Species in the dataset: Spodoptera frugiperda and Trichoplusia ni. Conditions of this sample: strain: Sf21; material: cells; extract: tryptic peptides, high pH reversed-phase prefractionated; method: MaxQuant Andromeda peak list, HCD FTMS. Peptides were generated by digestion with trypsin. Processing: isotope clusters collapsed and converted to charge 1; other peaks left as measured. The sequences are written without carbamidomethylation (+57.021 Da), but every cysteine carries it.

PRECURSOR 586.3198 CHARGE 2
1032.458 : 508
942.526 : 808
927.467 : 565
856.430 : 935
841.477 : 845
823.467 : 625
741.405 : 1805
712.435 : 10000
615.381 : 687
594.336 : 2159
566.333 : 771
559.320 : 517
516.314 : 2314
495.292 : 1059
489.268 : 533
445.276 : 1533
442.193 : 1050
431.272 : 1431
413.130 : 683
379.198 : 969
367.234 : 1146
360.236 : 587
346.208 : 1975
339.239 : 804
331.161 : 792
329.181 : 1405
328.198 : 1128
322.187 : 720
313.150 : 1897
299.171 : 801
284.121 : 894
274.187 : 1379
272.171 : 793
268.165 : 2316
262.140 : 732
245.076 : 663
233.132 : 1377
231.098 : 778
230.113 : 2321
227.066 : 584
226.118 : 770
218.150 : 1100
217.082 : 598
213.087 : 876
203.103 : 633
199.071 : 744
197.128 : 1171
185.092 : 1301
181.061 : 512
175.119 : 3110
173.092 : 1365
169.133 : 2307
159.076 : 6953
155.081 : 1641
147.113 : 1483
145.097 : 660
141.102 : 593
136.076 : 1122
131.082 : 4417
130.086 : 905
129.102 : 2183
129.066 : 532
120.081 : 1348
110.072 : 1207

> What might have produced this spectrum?
SAATEPVAVQAK (prob. 99%)

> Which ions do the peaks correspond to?
y1-18 = 129.102; y1-17 = 130.086; a2 = 131.082; internal-AT-28 = 145.097; y1 = 147.113; internal-AT-18 = 155.081; b2 = 159.076; internal-PV-28 = 169.133; internal-AT = 173.092; internal-PV = 197.128; internal-TE-28 = 203.103; internal-TE-18 = 213.087; y2 = 218.150; b3 = 230.113; internal-TE = 231.098; internal-PVA = 268.165; internal-AVQ = 299.171; b4-18 = 313.150; y3-18 = 328.198; y3-17 = 329.181; b4 = 331.161; y3 = 346.208; internal-PVAV = 367.234; b5-18 = 442.193; y4 = 445.276; internal-PVAVQ = 495.292; y5 = 516.314; internal-PVAVQA = 566.333; y6 = 615.381; y7 = 712.435; y8-18 = 823.467; y8 = 841.477; y9 = 942.526

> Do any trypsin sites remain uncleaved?
The peptide contains none.

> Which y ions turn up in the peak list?
y1, y2, y3, y4, y5, y6, y7, y8 and y9.

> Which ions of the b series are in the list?
b2, b3 and b4.